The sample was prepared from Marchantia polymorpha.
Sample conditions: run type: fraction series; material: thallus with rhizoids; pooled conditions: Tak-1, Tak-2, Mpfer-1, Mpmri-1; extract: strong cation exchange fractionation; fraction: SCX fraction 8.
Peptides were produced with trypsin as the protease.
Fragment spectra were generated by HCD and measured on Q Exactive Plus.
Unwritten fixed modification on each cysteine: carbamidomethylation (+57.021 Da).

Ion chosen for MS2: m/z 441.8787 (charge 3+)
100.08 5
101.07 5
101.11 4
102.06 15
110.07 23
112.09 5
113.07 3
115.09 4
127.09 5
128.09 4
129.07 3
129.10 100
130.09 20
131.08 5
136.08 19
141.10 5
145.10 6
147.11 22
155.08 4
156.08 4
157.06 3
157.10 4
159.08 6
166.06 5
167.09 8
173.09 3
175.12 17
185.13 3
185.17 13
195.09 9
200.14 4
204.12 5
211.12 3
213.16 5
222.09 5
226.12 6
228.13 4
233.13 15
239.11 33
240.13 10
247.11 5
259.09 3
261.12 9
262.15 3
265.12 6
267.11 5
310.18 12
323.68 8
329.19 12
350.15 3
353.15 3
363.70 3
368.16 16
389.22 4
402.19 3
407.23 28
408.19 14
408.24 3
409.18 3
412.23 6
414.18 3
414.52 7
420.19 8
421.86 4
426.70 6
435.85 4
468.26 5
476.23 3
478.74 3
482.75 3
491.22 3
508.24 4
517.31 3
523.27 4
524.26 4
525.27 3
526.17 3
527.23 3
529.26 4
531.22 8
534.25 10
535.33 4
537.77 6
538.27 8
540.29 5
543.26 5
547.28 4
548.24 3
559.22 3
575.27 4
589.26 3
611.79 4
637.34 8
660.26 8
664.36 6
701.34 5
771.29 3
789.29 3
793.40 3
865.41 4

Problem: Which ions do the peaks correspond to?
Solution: 101.11 [imm. K] | 102.06 [imm. E] | 110.07 [imm. H] | 129.10 [y1-H2O] | 130.09 [y1-NH3] | 136.08 [imm. Y] | 147.11 [y1] | 204.12 [y3^2+] | 211.12 [a2] | 239.11 [b2] | 310.18 [y2] | 323.68 [y5-H2O^2+] | 350.15 [b3-H2O] | 368.16 [b3] | 389.22 [y3-H2O] | 407.23 [y3] | 478.74 [y7^2+] | 517.31 [y4-H2O] | 531.22 [b4] | 534.25 [y8-H2O^2+] | 535.33 [y4] | 543.26 [y8^2+] | 559.22 [int HEYE] | 589.26 [b9^2+] | 611.79 [y9^2+] | 660.26 [b5] | 664.36 [y5] | 771.29 [b6-H2O] | 789.29 [b6] | 793.40 [y6]

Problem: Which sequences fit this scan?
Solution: THEYEEKPYK [99%]

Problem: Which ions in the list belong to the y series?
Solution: y1, y2, y3, y4, y5, y6, y7, y8 and y9.

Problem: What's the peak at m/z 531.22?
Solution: That's b4 at m/z 531.22, in other words the first 4 residues (THEY), charge 1+.

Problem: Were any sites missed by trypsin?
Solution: No missed cleavages.